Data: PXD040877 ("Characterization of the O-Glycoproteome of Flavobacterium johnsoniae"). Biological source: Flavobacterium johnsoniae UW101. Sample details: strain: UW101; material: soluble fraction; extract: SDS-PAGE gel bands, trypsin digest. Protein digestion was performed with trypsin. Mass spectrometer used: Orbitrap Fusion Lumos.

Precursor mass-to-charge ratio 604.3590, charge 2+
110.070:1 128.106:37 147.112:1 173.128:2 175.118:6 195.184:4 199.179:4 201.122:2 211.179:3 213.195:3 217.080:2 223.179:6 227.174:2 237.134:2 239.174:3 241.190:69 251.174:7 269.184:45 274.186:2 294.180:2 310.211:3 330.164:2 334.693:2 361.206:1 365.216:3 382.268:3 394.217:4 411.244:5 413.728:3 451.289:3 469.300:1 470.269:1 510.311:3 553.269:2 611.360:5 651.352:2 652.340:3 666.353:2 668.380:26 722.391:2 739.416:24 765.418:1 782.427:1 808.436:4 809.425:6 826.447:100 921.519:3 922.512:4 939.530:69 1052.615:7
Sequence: [+42.0106]-LLISAGTVHVR (confidence 0.80)
Assignments:
mz,ion
826.447,y8
939.530,y9
241.190,a2
269.184,b2
128.106,a1
668.380,y6
739.416,y7
1052.615,y10
251.174,b2-H2O
809.425,y8-NH3
175.118,y1
411.244,y3
611.360,y5
808.436,y8-H2O
394.217,y3-NH3
922.512,y9-NH3
199.179,int(LI-CO)
921.519,y9-H2O
510.311,y4
413.728,y8^2
382.268,b3
451.289,b4-H2O
173.128,int(IS-CO)
274.186,y2
237.134,int(VH)
334.693,y6^2
227.174,int(LI)
722.391,y7-NH3
651.352,y6-NH3
201.122,int(IS)
470.269,y9^2
361.206,y7-H2O^2
110.070,imm(H)
469.300,b4